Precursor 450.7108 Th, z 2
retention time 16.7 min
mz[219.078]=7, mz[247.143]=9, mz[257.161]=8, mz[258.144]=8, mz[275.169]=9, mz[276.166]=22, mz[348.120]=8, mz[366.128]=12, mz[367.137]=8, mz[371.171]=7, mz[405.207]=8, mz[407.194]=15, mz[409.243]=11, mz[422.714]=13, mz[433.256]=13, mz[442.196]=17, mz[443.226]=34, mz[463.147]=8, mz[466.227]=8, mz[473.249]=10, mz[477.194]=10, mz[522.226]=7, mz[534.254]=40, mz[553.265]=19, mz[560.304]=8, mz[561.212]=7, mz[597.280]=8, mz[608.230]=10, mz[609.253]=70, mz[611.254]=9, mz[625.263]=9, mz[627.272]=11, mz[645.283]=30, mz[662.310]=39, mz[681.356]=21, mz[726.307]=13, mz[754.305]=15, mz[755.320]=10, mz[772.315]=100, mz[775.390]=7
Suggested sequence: KYSDMEK
Certainty: 0.99
Modifications: none; Calculated mass: 899.4059 Da; Error: +1.3 ppm; Bonds covered: 6 of 6; Measured neutral mass: 899.407 Da; Residues whose order the peaks leave open: none
Peak labels: 258.144 [y2-H2O], 348.120 [internal YSD-H2O], 366.128 [internal YSD], 407.194 [y3], 442.196 [precursor-NH3^2+], 463.147 [internal SDME], 477.194 [b4-NH3], 522.226 [y4], 608.230 [b5-NH3], 609.253 [y5], 625.263 [b5], 726.307 [a6], 754.305 [b6], 772.315 [y6]

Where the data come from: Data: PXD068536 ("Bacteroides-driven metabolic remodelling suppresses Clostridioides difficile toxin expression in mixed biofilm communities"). Species: Phocaeicola dorei CL02T00C15. Experimental condition: strain: CL02T00C15; medium: SAB+ broth. The digesting enzyme was trypsin. The instrument in this experiment was timsTOF Pro.